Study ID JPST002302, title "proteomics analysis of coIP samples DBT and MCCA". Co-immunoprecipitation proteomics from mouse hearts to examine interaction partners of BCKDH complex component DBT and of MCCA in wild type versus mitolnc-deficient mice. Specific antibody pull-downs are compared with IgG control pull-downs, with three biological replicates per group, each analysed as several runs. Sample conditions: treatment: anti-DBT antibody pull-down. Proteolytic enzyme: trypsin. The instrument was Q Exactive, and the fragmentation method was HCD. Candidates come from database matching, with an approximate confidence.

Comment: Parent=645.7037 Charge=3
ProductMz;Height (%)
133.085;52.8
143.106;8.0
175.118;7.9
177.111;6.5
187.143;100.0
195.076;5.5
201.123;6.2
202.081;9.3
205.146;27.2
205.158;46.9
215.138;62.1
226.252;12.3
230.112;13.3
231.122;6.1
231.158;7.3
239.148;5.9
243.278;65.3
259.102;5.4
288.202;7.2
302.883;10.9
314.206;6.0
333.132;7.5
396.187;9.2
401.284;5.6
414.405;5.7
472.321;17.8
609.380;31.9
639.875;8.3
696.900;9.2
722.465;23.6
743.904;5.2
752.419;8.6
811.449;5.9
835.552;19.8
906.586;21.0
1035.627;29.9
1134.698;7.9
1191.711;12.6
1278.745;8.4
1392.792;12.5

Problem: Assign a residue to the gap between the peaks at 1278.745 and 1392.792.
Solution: The gap comes to 114.047. The residue that fits is asparagine (N), residue mass 114.043.

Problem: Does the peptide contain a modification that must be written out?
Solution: Modifications to report: none.

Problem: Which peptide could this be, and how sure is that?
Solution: TLVTQNSGVEALIHAILR
Assignment confidence: firm
Alternative assignments: nothing close

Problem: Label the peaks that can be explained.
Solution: {"187.143": "a2", "215.138": "b2", "609.380": "y5", "1035.627": "y9", "722.465": "y6", "906.586": "y8", "835.552": "y7", "472.321": "y4", "230.112": "internal TQ", "1191.711": "y11", "1392.792": "y13", "202.081": "internal NS", "696.900": "y13(2+)", "752.419": "y14-NH3(2+)", "1278.745": "y12", "639.875": "y12(2+)", "175.118": "y1", "1134.698": "y10", "288.202": "y2", "201.123": "internal VT", "314.206": "b3", "811.449": "y15(2+)", "401.284": "y3", "259.102": "internal NSG"}

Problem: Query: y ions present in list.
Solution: y1, y2, y3, y4, y5, y6, y7, y8, y9, y10, y11, y12, y13 and y15.

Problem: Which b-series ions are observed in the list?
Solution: b2 and b3.